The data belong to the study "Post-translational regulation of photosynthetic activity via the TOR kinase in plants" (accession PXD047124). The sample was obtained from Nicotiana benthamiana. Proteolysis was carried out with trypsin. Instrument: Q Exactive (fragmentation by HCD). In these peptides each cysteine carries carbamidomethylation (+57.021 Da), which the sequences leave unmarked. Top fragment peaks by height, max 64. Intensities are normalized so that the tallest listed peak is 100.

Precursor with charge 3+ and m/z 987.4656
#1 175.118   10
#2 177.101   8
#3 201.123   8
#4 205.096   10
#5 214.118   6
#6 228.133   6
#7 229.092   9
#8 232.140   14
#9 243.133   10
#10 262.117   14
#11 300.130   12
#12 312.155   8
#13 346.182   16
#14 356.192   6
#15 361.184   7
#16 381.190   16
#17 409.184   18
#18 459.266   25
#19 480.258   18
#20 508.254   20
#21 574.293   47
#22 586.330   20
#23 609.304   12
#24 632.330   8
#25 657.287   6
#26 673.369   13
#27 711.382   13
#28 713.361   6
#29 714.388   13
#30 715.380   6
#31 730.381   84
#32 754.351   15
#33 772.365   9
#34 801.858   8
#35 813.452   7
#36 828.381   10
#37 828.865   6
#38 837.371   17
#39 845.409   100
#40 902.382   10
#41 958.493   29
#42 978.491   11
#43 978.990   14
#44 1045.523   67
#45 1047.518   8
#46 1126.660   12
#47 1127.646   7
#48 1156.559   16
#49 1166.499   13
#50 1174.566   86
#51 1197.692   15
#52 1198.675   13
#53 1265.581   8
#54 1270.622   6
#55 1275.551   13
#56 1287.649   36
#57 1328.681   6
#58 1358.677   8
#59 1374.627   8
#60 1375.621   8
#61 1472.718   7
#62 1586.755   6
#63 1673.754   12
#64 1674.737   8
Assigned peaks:
175.118  y1
232.140  y2
346.182  y3
459.266  y4
574.293  y5
730.381  y7
845.409  y8
958.493  y9
1045.523  y10
1174.566  y11
1287.649  y12
1358.677  y13
1472.718  y14
205.096  b2
262.117  b3
409.184  b4
508.254  b5
609.304  b6
772.365  b7
1275.551  b12
1374.627  b13
713.361  y7-NH3
828.381  y8-NH3
1156.559  y11-H2O
1270.622  y12-NH3
754.351  b7-H2O
177.101  a2
381.190  a4
480.258  a5
201.123  int. VT
214.118  int. VN
228.133  int. LN
229.092  int. NN
243.133  int. IE
300.130  int. NNA
1375.621  b13+i
Potential peptides:
1. GFGFVTYSSAEEVNNAIESLDGVDLNGR [99%]
PTMs: none; Formula: C128H194N34O47; Precursor error: -2.9 ppm; Neutral mass: 2959.375 Da